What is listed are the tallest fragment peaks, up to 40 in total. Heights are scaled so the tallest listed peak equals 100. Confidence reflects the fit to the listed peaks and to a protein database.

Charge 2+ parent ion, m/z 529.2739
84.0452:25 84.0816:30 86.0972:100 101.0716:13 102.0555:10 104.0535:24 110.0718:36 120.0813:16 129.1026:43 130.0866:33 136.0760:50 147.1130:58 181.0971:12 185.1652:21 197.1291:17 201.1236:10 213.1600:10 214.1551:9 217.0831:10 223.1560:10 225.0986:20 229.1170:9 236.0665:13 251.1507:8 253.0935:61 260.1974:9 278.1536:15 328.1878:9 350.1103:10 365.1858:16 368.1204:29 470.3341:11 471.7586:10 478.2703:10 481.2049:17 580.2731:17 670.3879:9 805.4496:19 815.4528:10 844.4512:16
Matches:
#1 DHDIVLSMK (99%)
Mods: none | Molecular formula: C45H76N12O15S | Monoisotopic mass: 1056.5274 Da | Matched intensity: 71% | Measured neutral mass: 1056.533 Da | Residues whose order the peaks leave open: none
Peak identities: imm L/I at 86.0972; b2 at 253.0935; y1 at 147.1130; y1-H2O at 129.1026; imm H at 110.0718; y1-NH3 at 130.0866; imm K-NH3 at 84.0816; b3 at 368.1204; imm M at 104.0535; IV-CO internal at 185.1652; a2 at 225.0986; y7 at 805.4496; b4 at 481.2049; b5 at 580.2731; y3 at 365.1858; y2 at 278.1536; y8^2 at 471.7586; y4 at 478.2703; LS internal at 201.1236; IV internal at 213.1600; b3-H2O at 350.1103; DIV internal at 328.1878; DI internal at 229.1170

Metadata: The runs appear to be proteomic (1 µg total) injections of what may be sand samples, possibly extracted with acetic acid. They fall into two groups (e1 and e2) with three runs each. Enzyme used for proteolysis: trypsin. Tandem mass spectra were obtained by HCD.